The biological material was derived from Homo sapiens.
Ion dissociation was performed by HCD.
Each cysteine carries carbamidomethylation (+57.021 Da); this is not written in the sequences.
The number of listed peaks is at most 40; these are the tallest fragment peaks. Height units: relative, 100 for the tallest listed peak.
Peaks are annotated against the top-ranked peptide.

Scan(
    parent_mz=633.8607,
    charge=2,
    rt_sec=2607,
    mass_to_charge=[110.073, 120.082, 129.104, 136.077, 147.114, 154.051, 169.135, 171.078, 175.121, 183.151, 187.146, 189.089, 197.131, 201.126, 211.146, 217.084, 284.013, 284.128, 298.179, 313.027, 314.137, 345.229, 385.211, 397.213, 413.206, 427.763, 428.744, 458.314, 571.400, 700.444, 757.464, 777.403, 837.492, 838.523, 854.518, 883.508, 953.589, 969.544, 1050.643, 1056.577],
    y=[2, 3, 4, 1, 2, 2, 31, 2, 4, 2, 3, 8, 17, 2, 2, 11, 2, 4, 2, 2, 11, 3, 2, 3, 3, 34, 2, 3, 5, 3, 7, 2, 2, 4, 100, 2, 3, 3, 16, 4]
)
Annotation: 169.135 is internal-PV-CO | 175.121 is y1 | 189.089 is a2 | 197.131 is internal-PV | 217.084 is b2 | 284.128 is internal-PGE | 314.137 is b3 | 345.229 is y3 | 385.211 is a4 | 397.213 is internal-PGEI | 413.206 is b4 | 427.763 is y8^2 | 458.314 is y4 | 571.400 is y5 | 700.444 is y6 | 757.464 is y7 | 837.492 is y8-NH3 | 854.518 is y8 | 953.589 is y9 | 1050.643 is y10
Assignment: SEPVPGEIIAVR (prob. 99%)
Molecular formula: C56H95N15O18
Monoisotopic mass: 1265.6980 Da
Explained intensity: 85%
From protein: Lethal(3)malignant brain tumor-like protein 2 (L3MBTL2, Q969R5)
Residues: 662-673
Species: Homo sapiens
Neutral mass: 1265.707 Da